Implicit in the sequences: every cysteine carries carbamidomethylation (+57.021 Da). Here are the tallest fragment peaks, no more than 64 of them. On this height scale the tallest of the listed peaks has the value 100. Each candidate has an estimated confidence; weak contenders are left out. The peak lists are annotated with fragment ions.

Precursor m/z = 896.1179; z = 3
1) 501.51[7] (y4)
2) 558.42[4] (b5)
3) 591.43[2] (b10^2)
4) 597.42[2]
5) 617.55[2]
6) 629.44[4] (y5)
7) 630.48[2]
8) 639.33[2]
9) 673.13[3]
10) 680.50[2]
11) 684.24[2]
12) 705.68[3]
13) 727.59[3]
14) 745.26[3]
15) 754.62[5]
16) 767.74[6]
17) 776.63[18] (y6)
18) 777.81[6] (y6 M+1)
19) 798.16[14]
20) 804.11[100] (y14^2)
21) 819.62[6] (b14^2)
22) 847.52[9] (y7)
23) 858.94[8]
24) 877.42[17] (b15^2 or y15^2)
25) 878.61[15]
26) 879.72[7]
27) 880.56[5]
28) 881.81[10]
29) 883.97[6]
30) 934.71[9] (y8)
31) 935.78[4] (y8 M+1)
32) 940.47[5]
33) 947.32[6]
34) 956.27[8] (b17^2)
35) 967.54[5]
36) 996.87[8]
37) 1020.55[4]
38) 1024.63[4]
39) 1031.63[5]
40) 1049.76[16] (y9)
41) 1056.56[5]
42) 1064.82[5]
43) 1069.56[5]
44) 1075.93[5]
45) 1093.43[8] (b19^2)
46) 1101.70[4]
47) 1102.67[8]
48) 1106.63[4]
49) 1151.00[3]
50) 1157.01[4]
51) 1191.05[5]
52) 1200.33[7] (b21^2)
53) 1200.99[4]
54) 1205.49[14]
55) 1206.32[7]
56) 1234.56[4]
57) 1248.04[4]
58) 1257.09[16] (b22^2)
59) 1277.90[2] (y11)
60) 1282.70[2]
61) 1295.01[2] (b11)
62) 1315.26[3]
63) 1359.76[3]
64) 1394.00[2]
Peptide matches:
#1 KQVSDFDLFTLDDIDSAFQNVIR [confident]
Precursor error: +1.2 ppm; Explained intensity: 52%; Bonds covered: 13 of 22; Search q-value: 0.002; Observed mass: 2685.332 Da

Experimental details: Sample species: Arabidopsis thaliana. For digestion, trypsin was used. What were the spectra measured on? LTQ Orbitrap Velos. Fragments were measured at unit resolution, so match them within 0.5 m/z.